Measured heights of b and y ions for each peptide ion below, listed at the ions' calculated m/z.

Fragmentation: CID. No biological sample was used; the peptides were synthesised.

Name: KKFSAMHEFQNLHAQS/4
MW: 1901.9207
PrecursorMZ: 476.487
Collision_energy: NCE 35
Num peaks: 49
188.1164 1 b_5^3
234.1084 39 y_2
246.1525 16 b_4^2
257.1972 15 b_2
277.4829 8 b_7^3
278.1479 2 y_5^2
281.6710 27 b_5^2
305.1456 15 y_3
320.4971 14 b_8^3
335.1694 11 y_6^2
347.1913 39 b_6^2
369.5199 277 b_9^3
399.1987 70 y_7^2
404.1915 68 y_10^3
404.2656 68 b_3
412.2061 999 b_10^3
415.7207 162 b_7^2
442.2045 241 y_4
447.8717 87 y_11^3
471.5507 11 y_12^3
472.7329 1 y_8^2
480.2420 43 b_8^2
487.9151 130 b_12^3
491.2976 22 b_4
533.6014 473 b_13^3
537.2542 57 y_9^2
549.5842 52 y_14^3
553.7762 440 b_9^2
555.2885 186 y_5
557.2805 387 b_14^3
562.3348 293 b_5
592.2825 255 y_15^3
605.7836 93 y_10^2
617.8055 454 b_10^2
669.3315 151 y_6
671.3038 22 y_11^2
674.8270 699 b_11^2
693.3752 22 b_6
731.3690 92 b_12^2
797.3900 49 y_7
799.8984 12 b_13^2
823.8726 7 y_14^2
830.4341 9 b_7
835.4170 116 b_14^2
887.9201 1 y_15^2
899.4463 1 b_15^2
944.4584 4 y_8
959.4767 1 b_8
1106.5452 7 b_9

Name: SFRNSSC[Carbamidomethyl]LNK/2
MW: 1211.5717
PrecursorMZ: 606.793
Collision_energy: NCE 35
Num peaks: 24
235.1077 27 b_2
261.1557 271 y_2
296.6455 9 b_5^2
311.1549 22 y_5^2
340.1616 27 b_6^2
374.2398 138 y_3
391.2088 127 b_3
411.6924 58 y_7^2
420.1769 22 b_7^2
476.7189 73 b_8^2
489.7429 86 y_8^2
505.2518 70 b_4
533.7404 48 b_9^2
534.2704 191 y_4
563.2771 52 y_9^2
592.2838 361 b_5
621.3025 114 y_5
679.3158 205 b_6
708.3345 78 y_6
822.3774 200 y_7
839.3464 465 b_7
952.4305 999 b_8
978.4785 38 y_8
1066.4735 679 b_9

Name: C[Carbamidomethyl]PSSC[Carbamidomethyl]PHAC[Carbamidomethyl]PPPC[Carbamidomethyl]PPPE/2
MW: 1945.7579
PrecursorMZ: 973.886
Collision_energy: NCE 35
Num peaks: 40
342.1660 180 y_3
345.1227 8 b_3
432.1548 10 b_4
439.2187 798 y_4
449.1707 4 b_8^2
529.1860 1 b_9^2
592.1854 28 b_5
599.2494 29 y_5
626.2388 11 b_11^2
629.7708 3 y_11^2
674.7652 3 b_12^2
678.2972 3 y_12^2
689.2382 3 b_6
696.3021 47 y_6
754.7805 17 b_13^2
758.3125 53 y_13^2
793.3549 124 y_7
801.8286 37 y_14^2
803.3069 90 b_14^2
826.2971 35 b_7
845.3445 94 y_15^2
851.8333 192 b_15^2
890.4077 820 y_8
893.8709 26 y_16^2
897.3342 78 b_8
900.3597 31 b_16^2
1050.4384 49 y_9
1057.3649 735 b_9
1121.4755 31 y_10
1154.4176 67 b_10
1251.4703 96 b_11
1258.5343 12 y_11
1348.5231 33 b_12
1355.5872 96 y_12
1508.5538 999 b_13
1515.6178 32 y_13
1602.6498 17 y_14
1605.6066 74 b_14
1689.6818 6 y_15
1702.6593 2 b_15

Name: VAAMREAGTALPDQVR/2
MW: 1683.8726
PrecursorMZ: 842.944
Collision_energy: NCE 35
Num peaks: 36
242.1499 9 b_3
274.1874 12 y_2
373.1904 7 b_4
402.2459 643 y_3
444.2238 7 b_9^2
450.2509 9 y_8^2
479.7424 6 b_10^2
514.2802 15 y_10^2
517.2729 16 y_4
529.2915 84 b_5
536.2844 12 b_11^2
614.3256 327 y_5
642.3243 14 b_13^2
656.8521 54 y_12^2
658.3341 82 b_6
706.3536 13 b_14^2
722.3723 66 y_13^2
727.4097 99 y_6
729.3712 54 b_7
757.8908 83 y_14^2
786.3927 50 b_8
793.4094 16 y_15^2
798.4468 130 y_7
887.4404 24 b_9
899.4945 74 y_8
956.5160 175 y_9
958.4775 120 b_10
1027.5531 219 y_10
1071.5615 475 b_11
1156.5957 169 y_11
1168.6143 10 b_12
1283.6412 999 b_13
1312.6968 1 y_12
1411.6998 36 b_14
1510.7682 104 b_15
1514.7744 3 y_14

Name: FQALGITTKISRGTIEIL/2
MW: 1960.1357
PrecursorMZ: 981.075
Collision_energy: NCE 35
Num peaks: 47
276.1343 37 b_2
347.1714 195 b_3
374.2286 4 y_3
460.2554 52 b_4
487.3126 20 y_4
501.3031 10 y_9^2
517.2769 71 b_5
537.3213 4 b_10^2
565.3506 9 y_10^2
588.3603 6 y_5
615.8745 10 y_11^2
630.3610 122 b_6
645.3818 18 y_6
658.8879 39 b_12^2
666.3983 20 y_12^2
687.3986 19 b_13^2
722.9403 24 y_13^2
731.4086 44 b_7
737.9225 76 b_14^2
751.4510 78 y_14^2
794.4645 235 b_15^2
801.4828 108 y_7
807.9931 91 y_15^2
832.4564 74 b_8
843.5117 308 y_16^2
858.9858 592 b_16^2
888.5149 467 y_8
907.5410 64 y_17^2
915.5278 999 b_17^2
960.5513 50 b_9
1001.5990 460 y_9
1073.6354 213 b_10
1129.6940 279 y_10
1160.6674 63 b_11
1230.7416 352 y_11
1316.7686 125 b_12
1331.7893 828 y_12
1373.7899 22 b_13
1444.8734 119 y_13
1474.8376 45 b_14
1501.8948 405 y_14
1587.9218 41 b_15
1614.9789 81 y_15
1686.0160 124 y_16
1716.9644 15 b_16
1814.0746 1 y_17
1830.0483 1 b_17

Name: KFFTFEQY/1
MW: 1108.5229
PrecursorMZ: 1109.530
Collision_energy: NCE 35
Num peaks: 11
310.1397 3 y_2
423.2391 64 b_3
439.1823 17 y_3
524.2867 105 b_4
586.2507 31 y_4
671.3552 329 b_5
687.2985 60 y_5
800.3978 791 b_6
834.3668 105 y_6
928.4564 999 b_7
981.4352 100 y_7

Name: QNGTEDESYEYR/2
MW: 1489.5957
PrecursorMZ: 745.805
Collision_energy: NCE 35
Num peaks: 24
243.1088 37 b_2
300.1302 35 b_3
338.1823 567 y_2
401.1779 38 b_4
423.6851 7 y_6^2
467.2249 604 y_3
481.1985 16 y_7^2
530.2205 61 b_5
545.7198 29 y_8^2
596.2437 107 y_9^2
630.2882 620 y_4
645.2474 93 b_6
717.3203 999 y_5
774.2900 47 b_7
846.3629 490 y_6
861.3221 37 b_8
961.3898 992 y_7
1024.3854 34 b_9
1090.4324 345 y_8
1153.4280 63 b_10
1191.4800 86 y_9
1248.5015 277 y_10
1316.4913 30 b_11
1362.5444 29 y_11

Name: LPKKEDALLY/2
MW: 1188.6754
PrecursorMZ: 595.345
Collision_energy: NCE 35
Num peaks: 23
182.0812 19 y_1
211.1441 12 b_2
295.1652 88 y_2
298.6920 8 b_5^2
339.2391 14 b_3
356.2054 4 b_6^2
391.7240 36 b_7^2
408.2493 4 y_3
426.2291 12 y_7^2
448.2660 462 b_8^2
467.3340 9 b_4
479.2864 9 y_4
504.8080 999 b_9^2
538.8030 184 y_9^2
596.3766 4 b_5
711.4036 41 b_6
723.3560 2 y_6
782.4407 71 b_7
851.4509 27 y_7
895.5247 266 b_8
979.5459 29 y_8
1008.6088 47 b_9
1076.5986 9 y_9

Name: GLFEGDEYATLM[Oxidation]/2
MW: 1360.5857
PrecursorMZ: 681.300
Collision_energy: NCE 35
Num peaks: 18
279.1373 429 y_2
318.1812 217 b_3
380.1850 654 y_3
447.2238 439 b_4
451.2221 808 y_4
504.2453 382 b_5
614.2854 975 y_5
619.2722 426 b_6
743.3280 342 y_6
748.3148 811 b_7
858.3550 92 y_7
911.3781 999 b_8
915.3764 433 y_8
982.4153 941 b_9
1044.4191 428 y_9
1083.4629 364 b_10
1191.4874 20 y_10
1196.5470 756 b_11